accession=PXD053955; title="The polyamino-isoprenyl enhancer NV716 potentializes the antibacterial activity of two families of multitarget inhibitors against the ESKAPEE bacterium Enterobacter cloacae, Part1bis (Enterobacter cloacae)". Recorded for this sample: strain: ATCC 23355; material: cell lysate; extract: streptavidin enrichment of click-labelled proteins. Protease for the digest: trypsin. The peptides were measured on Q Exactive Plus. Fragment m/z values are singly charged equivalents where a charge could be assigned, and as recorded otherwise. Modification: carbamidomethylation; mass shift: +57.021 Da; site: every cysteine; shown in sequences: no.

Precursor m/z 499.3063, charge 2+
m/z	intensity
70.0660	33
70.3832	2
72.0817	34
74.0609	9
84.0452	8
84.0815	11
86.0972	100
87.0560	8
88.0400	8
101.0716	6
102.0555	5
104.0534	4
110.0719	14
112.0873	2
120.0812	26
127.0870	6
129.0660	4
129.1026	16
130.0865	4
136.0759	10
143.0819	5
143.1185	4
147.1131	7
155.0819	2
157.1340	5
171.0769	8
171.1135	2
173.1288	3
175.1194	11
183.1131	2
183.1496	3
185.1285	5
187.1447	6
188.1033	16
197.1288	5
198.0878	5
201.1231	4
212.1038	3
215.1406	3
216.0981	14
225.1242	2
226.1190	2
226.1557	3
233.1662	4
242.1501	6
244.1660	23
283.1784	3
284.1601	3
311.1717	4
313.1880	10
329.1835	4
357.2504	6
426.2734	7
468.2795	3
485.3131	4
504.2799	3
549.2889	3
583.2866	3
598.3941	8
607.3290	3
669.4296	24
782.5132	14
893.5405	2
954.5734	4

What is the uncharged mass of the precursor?
From (m/z − 1.00728) × 2 we get 996.598 Da.

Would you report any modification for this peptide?
No, nothing to report.

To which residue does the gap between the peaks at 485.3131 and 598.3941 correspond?
Gap of 113.0810 observed, consistent with residue mass 113.0841 for leucine or isoleucine (L/I).

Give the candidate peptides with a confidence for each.
NTLAIQLPK - 99%

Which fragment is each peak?
imm P at 70.0660 | imm T at 74.0609 | imm Q-NH3 at 84.0452 | imm K-NH3 at 84.0815 | imm L/I at 86.0972 | a1 at 87.0560 | imm Q at 101.0716 | y1-H2O at 129.1026 | y1-NH3 at 130.0865 | y1 at 147.1131 | int. LA-CO at 157.1340 | int. LA at 185.1285 | int. TL-CO at 187.1447 | a2 at 188.1033 | int. TL-H2O at 197.1288 | b2-H2O at 198.0878 | int. TL at 215.1406 | b2 at 216.0981 | y2-H2O at 226.1557 | int. IQ at 242.1501 | y2 at 244.1660 | b3-H2O at 311.1717 | int. AIQ at 313.1880 | b3 at 329.1835 | y3 at 357.2504 | int. LAIQ at 426.2734 | y4-NH3 at 468.2795 | y4 at 485.3131 | y5 at 598.3941 | y6 at 669.4296 | y7 at 782.5132

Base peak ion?
At m/z 86.0972 the ion is imm L/I, which denotes the immonium ion of leucine or isoleucine.

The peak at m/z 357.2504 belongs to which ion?
Ion y3 is the peak at m/z 357.2504: the last 3 residues (LPK), charge 1+.

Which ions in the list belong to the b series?
b2 and b3.

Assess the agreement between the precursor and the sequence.
Calc. m/z 499.3057, error +1.3 ppm.